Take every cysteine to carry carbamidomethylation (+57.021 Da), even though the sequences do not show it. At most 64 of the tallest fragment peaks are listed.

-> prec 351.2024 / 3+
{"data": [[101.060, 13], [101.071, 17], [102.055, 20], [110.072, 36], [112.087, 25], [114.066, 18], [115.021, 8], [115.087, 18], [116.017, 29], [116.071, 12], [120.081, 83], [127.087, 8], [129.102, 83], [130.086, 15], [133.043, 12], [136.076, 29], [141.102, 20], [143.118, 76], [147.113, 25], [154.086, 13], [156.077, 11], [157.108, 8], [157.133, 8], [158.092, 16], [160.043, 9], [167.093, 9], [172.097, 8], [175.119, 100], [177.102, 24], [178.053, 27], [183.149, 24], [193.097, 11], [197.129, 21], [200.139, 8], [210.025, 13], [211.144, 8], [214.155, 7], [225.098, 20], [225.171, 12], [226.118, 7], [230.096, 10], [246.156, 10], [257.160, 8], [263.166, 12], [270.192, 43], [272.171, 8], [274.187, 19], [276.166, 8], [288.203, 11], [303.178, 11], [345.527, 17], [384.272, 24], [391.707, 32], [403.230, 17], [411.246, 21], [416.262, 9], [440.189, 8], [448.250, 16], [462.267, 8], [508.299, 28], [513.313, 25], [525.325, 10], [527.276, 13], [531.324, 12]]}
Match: RLPCPPRR
Chance of being right: 0.50
Could also be: RIPCPPRR (prob. 0.50)
I/L variants: identical fragment masses.
Fragment assignments for the first candidate: imm. R-NH3 112.09; b2-NH3++ 127.09; imm. C(cam) 133.04; y1-H2O 157.11; y1-NH3 158.09; y1 175.12; y4++ 263.17; b2 270.19; p-NH3+++ 345.53; y6++ 391.71; y3-NH3 411.25; y7++ 448.25; y4-NH3 508.30; y4 525.33; b4 527.28

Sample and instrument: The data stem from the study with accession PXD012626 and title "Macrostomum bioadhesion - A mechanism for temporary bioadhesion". Origin (species): Macrostomum lignano. Recorded for this sample: strain: DV1; material: adhesive footprints. Protein digestion was performed with trypsin. The peptide ions were fragmented by HCD; the mass spectrometer was Q Exactive.